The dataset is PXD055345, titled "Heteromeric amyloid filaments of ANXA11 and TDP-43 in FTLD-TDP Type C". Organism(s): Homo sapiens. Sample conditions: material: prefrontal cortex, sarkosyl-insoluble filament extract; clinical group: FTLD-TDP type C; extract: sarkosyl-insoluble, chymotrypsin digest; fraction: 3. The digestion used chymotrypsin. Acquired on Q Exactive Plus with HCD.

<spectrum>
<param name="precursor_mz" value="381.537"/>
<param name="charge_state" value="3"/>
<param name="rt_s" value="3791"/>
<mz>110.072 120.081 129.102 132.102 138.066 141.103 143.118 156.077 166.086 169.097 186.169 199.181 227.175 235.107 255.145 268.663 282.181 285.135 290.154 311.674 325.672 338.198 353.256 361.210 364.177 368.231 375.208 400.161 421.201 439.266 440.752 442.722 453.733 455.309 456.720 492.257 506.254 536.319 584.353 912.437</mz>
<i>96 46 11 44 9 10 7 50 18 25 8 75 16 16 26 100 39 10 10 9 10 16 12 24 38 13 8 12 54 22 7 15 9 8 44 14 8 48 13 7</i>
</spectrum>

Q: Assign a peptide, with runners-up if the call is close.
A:
1) DFHEGVRAVL [firm]

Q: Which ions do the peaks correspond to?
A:
110.072  imm(H)
120.081  imm(F)
132.102  y1+
235.107  a2+
400.161  b3+
421.201  b7++
440.752  y8++
456.720  b8++
506.254  b9++
912.437  b8+

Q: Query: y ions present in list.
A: y1 and y8.

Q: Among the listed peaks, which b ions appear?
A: b3, b7, b8 and b9.

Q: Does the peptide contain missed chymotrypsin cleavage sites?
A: Count: 1. Location: after F2.

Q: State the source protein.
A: 3-hydroxyisobutyryl-CoA hydrolase, mitochondrial (HIBCH, Q6NVY1), residues 341 to 350.